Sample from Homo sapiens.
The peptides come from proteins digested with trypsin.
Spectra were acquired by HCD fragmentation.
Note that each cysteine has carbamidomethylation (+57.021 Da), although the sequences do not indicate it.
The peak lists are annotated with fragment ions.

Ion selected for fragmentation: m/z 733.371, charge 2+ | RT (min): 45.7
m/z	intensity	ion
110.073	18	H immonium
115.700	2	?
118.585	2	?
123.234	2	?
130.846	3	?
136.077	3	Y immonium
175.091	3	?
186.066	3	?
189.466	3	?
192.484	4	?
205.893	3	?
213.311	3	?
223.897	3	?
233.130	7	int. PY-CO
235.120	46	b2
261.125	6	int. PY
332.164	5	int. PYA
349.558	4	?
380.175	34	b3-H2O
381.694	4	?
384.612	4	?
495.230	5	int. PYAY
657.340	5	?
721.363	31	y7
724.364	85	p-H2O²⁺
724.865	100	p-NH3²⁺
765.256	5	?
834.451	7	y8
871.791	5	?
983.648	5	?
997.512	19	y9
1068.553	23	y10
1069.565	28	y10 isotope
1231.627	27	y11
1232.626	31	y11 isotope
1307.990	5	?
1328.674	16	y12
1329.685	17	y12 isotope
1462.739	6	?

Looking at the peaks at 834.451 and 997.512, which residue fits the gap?
The gap equals 163.061 and corresponds to tyrosine (Y), which has a residue mass of 163.063.

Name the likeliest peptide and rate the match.
HPYAYLPFSAGSR [99%]

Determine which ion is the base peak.
Ion: p-NH3²⁺. m/z: 724.865. Corresponds to the whole peptide after loss of ammonia.